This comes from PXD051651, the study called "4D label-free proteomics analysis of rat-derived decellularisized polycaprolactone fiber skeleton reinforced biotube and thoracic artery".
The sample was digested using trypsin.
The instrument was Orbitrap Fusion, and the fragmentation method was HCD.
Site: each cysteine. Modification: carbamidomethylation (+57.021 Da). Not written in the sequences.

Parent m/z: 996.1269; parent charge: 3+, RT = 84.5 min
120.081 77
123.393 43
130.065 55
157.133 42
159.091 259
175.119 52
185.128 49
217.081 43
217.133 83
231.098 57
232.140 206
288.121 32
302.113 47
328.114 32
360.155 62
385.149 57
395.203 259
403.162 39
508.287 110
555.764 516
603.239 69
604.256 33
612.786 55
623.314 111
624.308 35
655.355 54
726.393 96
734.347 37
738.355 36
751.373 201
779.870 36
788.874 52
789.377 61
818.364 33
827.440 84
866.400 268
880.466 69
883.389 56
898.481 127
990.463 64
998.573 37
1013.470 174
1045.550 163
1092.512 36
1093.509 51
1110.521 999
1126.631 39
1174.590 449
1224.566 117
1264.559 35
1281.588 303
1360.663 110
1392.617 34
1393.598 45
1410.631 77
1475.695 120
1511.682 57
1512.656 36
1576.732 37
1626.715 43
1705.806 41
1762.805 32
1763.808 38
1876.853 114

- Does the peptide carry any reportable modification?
  No, nothing to report.

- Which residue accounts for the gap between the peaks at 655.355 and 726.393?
  The gap amounts to 71.038; the matching residue is alanine (A) at residue mass 71.037.

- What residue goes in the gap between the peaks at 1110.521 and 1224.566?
  Observed 114.045, residue mass 114.043, matched to asparagine (N).

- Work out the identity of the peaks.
  175.119 (y1) | 232.140 (y2) | 395.203 (y3) | 508.287 (y4) | 623.314 (y5) | 751.373 (y6) | 866.400 (y7) | 1013.470 (y8) | 1110.521 (y9) | 555.764 (y9++) | 1224.566 (y10) | 612.786 (y10++) | 1281.588 (y11) | 1410.631 (y12) | 1511.682 (y13) | 1626.715 (y14) | 185.128 (b2) | 655.355 (b6) | 726.393 (b7) | 827.440 (b8) | 898.481 (b9) | 1045.550 (b10) | 1174.590 (b11) | 1360.663 (b12) | 1475.695 (b13) | 738.355 (b13++) | 1576.732 (b14) | 788.874 (b14++) | 1762.805 (b16) | 1876.853 (b17) | 734.347 (y6-NH3) | 1092.512 (y9-H2O) | 1264.559 (y11-NH3) | 1392.617 (y12-H2O) | 1393.598 (y12-NH3) | 880.466 (b9-H2O) | 779.870 (b14-H2O++) | 157.133 (a2) | 217.081 (int DT) | 231.098 (int TE) | 288.121 (int TEG) | 302.113 (int WD) | 360.155 (int PFD) | 385.149 (int WDT-H2O) | 403.162 (int WDT) | 603.239 (int PFDQD) | 120.081 (immonium F) | 159.091 (immonium W) | 789.377 (b14++ isotope) | 1763.808 (b16 isotope)

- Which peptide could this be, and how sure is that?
  LASVFHATAFEWDTEGNPFDQDIYGR, 99%

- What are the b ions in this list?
  b2, b6, b7, b8, b9, b10, b11, b12, b13, b14, b16 and b17.